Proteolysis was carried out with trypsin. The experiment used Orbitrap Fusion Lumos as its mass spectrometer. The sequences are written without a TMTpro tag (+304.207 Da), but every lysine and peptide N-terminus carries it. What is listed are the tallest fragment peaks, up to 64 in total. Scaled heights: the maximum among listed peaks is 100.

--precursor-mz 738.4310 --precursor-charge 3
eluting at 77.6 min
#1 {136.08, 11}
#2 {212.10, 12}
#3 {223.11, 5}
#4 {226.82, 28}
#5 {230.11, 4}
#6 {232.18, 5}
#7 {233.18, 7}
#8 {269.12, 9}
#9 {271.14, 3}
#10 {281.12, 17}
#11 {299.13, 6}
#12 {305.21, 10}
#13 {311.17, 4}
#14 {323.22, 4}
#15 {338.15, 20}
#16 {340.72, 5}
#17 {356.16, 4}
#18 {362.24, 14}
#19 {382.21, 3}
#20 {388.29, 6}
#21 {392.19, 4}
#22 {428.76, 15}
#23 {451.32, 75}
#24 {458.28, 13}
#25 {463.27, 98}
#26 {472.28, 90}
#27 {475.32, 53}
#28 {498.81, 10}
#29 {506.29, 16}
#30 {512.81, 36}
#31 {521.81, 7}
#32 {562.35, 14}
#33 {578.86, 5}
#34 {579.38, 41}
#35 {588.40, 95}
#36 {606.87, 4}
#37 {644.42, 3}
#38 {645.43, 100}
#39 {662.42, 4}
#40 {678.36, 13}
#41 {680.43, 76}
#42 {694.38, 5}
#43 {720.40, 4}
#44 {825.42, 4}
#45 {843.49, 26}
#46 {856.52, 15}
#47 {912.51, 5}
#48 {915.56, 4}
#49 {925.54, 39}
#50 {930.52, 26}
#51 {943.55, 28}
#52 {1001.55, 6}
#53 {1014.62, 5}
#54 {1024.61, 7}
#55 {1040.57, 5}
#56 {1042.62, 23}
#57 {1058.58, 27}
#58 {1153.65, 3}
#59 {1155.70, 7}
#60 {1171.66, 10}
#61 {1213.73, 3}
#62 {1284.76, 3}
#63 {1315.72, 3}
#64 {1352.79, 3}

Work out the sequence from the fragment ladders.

A neutral mass of 2212.271 Da follows from the precursor at m/z 738.4310 with charge 3+.

Stepping through the y ions from the C-terminus, beginning from water plus a proton (19.018):
y1 451.32: +432.30 = K(+304.21)
y2 579.38: +128.06 = Q
y3 680.43: +101.05 = T
y4 843.49: +163.06 = Y
y5 930.52: +87.03 = S
y6 1001.55: +71.03 = A
y7 1058.58: +57.03 = G
y8 1171.66: +113.08 = L/I
The whole peptide (MH+) lies 1041.62 above the last y ion, matching an unread stretch

The b series goes from the N-terminus, and its starting value is a proton (1.007):
b1 362.24: +361.23 = G with the terminal +304.21
b2 475.32: +113.08 = L/I
b3 588.40: +113.08 = L/I
b4 645.43: +57.03 = G
b6 856.52: +211.09 = a mass that would fit N + P
b7 943.55: +87.03 = S
b8 1042.62: +99.07 = V
b9 1155.70: +113.08 = L/I

That gives GLLG[211.09 Da]SVLGASYTQK; these steps do not settle the rest. Leu and Ile weigh the same, so both are written L.

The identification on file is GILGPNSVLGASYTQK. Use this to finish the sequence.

The gap of 211.09 is PN, calculated 211.096.
Calculated mass 2212.271 Da; observed 2212.271 Da.

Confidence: very strong, 99%
Ions assigned: [(645.43, "b4"), (588.40, "b3"), (680.43, "y3"), (451.32, "y1"), (475.32, "b2"), (579.38, "y2"), (925.54, "b7-H2O"), (943.55, "b7"), (1058.58, "y7"), (843.49, "y4"), (930.52, "y5"), (1042.62, "b8"), (281.12, "int PNS-H2O"), (856.52, "b6"), (562.35, "y2-NH3"), (362.24, "b1"), (212.10, "int PN"), (136.08, "Y immonium"), (1171.66, "y8"), (305.21, "cleaved tag"), (269.12, "int GPN"), (1024.61, "b8-H2O"), (1155.70, "b9"), (1001.55, "y6"), (299.13, "int PNS"), (340.72, "y3^2+"), (1014.62, "a8"), (912.51, "y5-H2O"), (1040.57, "y7-H2O"), (915.56, "a7"), (356.16, "int GPNS"), (230.11, "int TQ"), (662.42, "y3-H2O"), (1352.79, "b12-H2O"), (1153.65, "y8-H2O"), (382.21, "int LGPN")]